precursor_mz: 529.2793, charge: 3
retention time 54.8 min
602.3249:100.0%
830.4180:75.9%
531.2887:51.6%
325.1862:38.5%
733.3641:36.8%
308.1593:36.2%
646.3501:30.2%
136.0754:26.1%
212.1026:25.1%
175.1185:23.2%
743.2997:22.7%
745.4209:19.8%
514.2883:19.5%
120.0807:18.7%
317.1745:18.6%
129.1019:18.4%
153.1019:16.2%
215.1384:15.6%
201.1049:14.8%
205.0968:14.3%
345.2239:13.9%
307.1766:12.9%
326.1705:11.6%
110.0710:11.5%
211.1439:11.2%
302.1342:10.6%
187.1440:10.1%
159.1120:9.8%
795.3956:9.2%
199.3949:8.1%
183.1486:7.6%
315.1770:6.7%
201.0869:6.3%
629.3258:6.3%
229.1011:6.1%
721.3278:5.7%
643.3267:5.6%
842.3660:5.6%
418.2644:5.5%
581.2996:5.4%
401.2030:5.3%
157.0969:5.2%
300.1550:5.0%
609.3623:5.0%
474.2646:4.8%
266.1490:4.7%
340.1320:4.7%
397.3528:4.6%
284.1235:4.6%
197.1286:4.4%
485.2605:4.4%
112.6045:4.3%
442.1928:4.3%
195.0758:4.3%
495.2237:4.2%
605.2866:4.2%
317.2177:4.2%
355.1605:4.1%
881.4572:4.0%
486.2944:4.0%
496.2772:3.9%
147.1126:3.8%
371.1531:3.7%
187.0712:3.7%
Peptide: LTEAVIEPMAGEGLR
Conf.: near certain, 99%
Calculated mass: 1584.8181 Da
Error: -1.3 ppm
Cleavages seen: 9 of 14
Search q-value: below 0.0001
Observed mass: 1584.816 Da
Order not shown by the fragments: L1-T2, E3-V5, I6-E7, G13-L14
Fragment annotation: y1 175.1185, int GE 187.0712, a2 187.1440, b2-18 197.1286, int EA 201.0869, int PM-28 201.1049, b2 215.1384, int PM 229.1011, y5(2+) 266.1490, int TEA-18 284.1235, int EAV 300.1550, int TEA 302.1342, b3-18 326.1705, y3 345.2239, int TEAV 401.2030, y4 474.2646, a5 486.2944, b5-18 496.2772, b5 514.2883, y5 531.2887, y6 602.3249, b6-18 609.3623, y7 733.3641, y8 830.4180

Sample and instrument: Organism: Schistosoma mansoni. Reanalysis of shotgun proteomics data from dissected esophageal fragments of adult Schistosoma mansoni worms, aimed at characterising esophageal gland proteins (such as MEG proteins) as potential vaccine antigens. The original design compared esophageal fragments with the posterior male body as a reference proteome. Sample conditions: material: esophageal fragment of adult worm; time: adult, 45 days after mouse infection. The peptides come from proteins digested with trypsin. Recorded on Q Exactive HF.